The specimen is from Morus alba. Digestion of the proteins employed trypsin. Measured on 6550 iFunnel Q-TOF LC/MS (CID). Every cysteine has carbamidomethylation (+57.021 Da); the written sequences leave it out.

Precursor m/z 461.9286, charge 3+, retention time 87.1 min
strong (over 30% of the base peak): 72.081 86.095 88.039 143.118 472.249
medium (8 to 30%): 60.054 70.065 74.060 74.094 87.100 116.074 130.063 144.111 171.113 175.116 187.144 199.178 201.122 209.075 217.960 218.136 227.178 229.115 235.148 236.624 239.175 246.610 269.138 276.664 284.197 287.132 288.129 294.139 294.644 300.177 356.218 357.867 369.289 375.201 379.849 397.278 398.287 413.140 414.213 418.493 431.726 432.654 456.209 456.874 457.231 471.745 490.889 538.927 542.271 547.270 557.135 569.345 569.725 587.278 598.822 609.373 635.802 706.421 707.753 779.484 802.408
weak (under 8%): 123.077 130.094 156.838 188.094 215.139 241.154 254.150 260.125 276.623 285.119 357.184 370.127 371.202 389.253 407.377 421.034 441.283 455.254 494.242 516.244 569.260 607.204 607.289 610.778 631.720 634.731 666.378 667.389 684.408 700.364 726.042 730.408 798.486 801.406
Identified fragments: 70.065 (imm(P)), 72.081 (imm(V)), 74.060 (imm(T)), 86.095 (imm(L/I)), 87.100 (imm(L/I) M+1), 88.039 (imm(D)), 143.118 (a2), 171.113 (b2), 175.116 (y1), 284.197 (b3), 287.132 (y2-NH3), 294.139 (y5++), 357.184 (y3-H2O), 375.201 (y3), 397.278 (b4), 472.249 (y4), 494.242 (y8++), 516.244 (internal-WTLD), 542.271 (y9-NH3++), 569.260 (y5-H2O), 587.278 (y5), 598.822 (y10-NH3++), 684.408 (b6), 700.364 (y6), 779.484 (b7-H2O), 801.406 (y7)
Suggested sequence: AVLLWTLDPAER
Probability: 0.99
Competing matches: nothing close
Modified residues: none; Mass error: +5.9 ppm; Intensity explained: 42%; Bond coverage: 9 of 11; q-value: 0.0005; Measured neutral mass: 1382.764 Da; Stretches of unproven order: A1-V2, A10-E11